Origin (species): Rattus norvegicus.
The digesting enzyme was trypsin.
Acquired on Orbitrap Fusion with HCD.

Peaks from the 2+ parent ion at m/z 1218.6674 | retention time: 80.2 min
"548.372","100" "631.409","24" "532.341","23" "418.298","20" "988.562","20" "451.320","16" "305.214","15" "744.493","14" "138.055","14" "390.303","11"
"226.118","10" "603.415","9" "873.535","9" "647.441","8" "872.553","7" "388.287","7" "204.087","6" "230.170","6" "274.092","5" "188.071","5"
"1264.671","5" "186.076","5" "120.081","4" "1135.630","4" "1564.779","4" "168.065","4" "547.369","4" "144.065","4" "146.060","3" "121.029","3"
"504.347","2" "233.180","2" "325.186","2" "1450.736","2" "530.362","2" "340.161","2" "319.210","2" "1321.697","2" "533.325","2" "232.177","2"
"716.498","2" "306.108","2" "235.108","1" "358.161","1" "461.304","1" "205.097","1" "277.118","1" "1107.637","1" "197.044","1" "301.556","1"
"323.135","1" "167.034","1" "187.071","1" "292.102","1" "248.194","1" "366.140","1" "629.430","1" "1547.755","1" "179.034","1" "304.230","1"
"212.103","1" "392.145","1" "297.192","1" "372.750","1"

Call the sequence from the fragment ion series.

With m/z 1218.6674 and charge 2+, the precursor has a neutral mass of 2435.320 Da.

Reading from the C-terminal end, the y series starts at water plus a proton (19.018):
y1 451.320: +432.302 = K(+304.21)
y2 548.372: +97.052 = P
y3 647.441: +99.069 = V
y5 872.553: +225.112 = possibly P + Q
Step from the final y ion to the whole peptide (MH+): 1563.77 = unidentified residues

b ladder, starting at 1.007 for a proton, read from the N-terminus:
b1 418.298: +417.291 = L/I with the terminal +304.21
b2 532.341: +114.043 = N
b3 631.409: +99.068 = V
b4 744.493: +113.084 = L/I
b5 873.535: +129.042 = E
b6 988.562: +115.027 = D
b7 1135.630: +147.068 = F
b8 1264.671: +129.041 = E
b9 1321.697: +57.026 = G
b10 1450.736: +129.039 = E
b11 1564.779: +114.043 = N

So far the sequence reads [+304.2071]-LNVLEDFEGEN(225.112 Da)VPK[+304.2071], with masses in place of the unread parts. Mass does not tell L from I, so L stands for either.

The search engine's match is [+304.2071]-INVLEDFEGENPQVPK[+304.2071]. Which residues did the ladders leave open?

225.112 Da is PQ, whose residues add up to 225.111.
The peptide's calculated mass is 2435.319 Da.

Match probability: 99%
Interpreted peaks: 120.081 (immonium F) | 187.071 (int EG) | 212.103 (int NP) | 226.118 (int PQ) | 277.118 (int FE) | 305.214 (whole tag) | 325.186 (int PQV) | 340.161 (int NPQ) | 358.161 (int LED) | 390.303 (a1) | 392.145 (int EDF) | 418.298 (b1) | 451.320 (y1) | 504.347 (a2) | 530.362 (y2-H2O) | 532.341 (b2) | 548.372 (y2) | 603.415 (a3) | 629.430 (y3-H2O) | 631.409 (b3) | 647.441 (y3) | 716.498 (a4) | 744.493 (b4) | 872.553 (y5) | 873.535 (b5) | 988.562 (b6) | 1107.637 (a7) | 1135.630 (b7) | 1264.671 (b8) | 1321.697 (b9) | 1450.736 (b10) | 1547.755 (b11-NH3) | 1564.779 (b11)